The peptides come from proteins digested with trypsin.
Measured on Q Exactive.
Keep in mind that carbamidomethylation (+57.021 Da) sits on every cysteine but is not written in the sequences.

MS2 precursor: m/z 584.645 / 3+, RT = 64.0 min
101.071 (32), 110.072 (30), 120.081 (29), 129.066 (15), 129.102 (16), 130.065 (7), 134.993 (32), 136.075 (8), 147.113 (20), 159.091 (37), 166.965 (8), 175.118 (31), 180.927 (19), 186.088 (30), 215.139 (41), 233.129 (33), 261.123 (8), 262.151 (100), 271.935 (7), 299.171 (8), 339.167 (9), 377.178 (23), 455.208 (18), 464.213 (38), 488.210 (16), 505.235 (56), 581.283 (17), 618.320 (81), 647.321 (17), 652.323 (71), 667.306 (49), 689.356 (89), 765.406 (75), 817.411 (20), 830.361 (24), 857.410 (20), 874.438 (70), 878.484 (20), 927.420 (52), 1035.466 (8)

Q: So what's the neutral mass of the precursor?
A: The m/z less the proton mass (1.00728), all multiplied by 3, is 1750.913 Da.

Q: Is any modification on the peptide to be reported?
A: No modifications to list.

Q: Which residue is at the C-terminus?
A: Arginine, written R.

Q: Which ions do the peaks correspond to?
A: 175.118: y1 | 262.151: y2 | 377.178: y3 | 505.235: y4 | 618.320: y5 | 689.356: y6 | 817.411: y7 | 874.438: y8 | 581.283: b5 | 652.323: b6 | 765.406: b7 | 878.484: b8 | 488.210: y4-NH3 | 857.410: y8-NH3 | 186.088: internal GQ | 299.171: internal LGQ | 101.071: imm(Q) | 110.072: imm(H)

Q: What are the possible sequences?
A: LMHQAALLGQALQDSR, probability 0.99

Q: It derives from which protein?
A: Thioredoxin reductase 1, cytoplasmic (TXNRD1, Q16881), residues 219 to 234.

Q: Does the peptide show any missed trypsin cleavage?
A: There are none.

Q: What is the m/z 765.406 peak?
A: The peak at m/z 765.406 is the ion b7, which here means the first 7 residues (LMHQAAL), charge 1+.

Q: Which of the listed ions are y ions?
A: y1, y2, y3, y4, y5, y6, y7 and y8.